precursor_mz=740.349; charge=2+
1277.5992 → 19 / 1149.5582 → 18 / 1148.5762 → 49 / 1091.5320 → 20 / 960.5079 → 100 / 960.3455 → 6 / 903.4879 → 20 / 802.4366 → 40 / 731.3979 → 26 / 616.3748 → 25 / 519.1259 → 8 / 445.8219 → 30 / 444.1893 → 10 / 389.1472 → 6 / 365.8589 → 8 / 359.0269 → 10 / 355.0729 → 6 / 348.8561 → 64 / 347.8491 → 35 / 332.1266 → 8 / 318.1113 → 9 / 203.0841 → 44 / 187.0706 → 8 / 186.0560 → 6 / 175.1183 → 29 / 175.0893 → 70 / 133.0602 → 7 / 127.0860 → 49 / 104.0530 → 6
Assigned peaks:
175.1183  y1 +R
616.3748  y5
731.3979  y6 +D
802.4366  y7 +A
903.4879  y8 +T
960.5079  y9 +G
1148.5762  y11 +GM
1277.5992  y12 +E
203.0841  b2 +AM
332.1266  b3 +E
389.1472  b4 +G
960.3455  b10-H2O
175.0893  a2
187.0706  EG internal
318.1113  MEG internal
104.0530  immonium M
Peptide call: AMEGMGTADNTLIR
Match confidence: 0.99
Close rivals: none close
Modified residues: none
Calculated mass: 1478.6857 Da
Matched intensity: 63%
Cleavages seen: 9 of 13
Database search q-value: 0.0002
Measured neutral mass: 1478.683 Da
Stretches of unproven order: A1-M2, N10-I13

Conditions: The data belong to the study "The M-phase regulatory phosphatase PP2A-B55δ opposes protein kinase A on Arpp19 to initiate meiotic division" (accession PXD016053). The origin of the sample is Xenopus laevis. The study asks which phosphatase dephosphorylates Arpp19 at serine 109 to release Xenopus oocytes from prophase arrest in response to progesterone, and identifies PP2A-B55δ. Proteomic analysis by LC-MS/MS was used in support of this work. The peptides result from digestion with trypsin. Source instrument: Q Exactive Plus.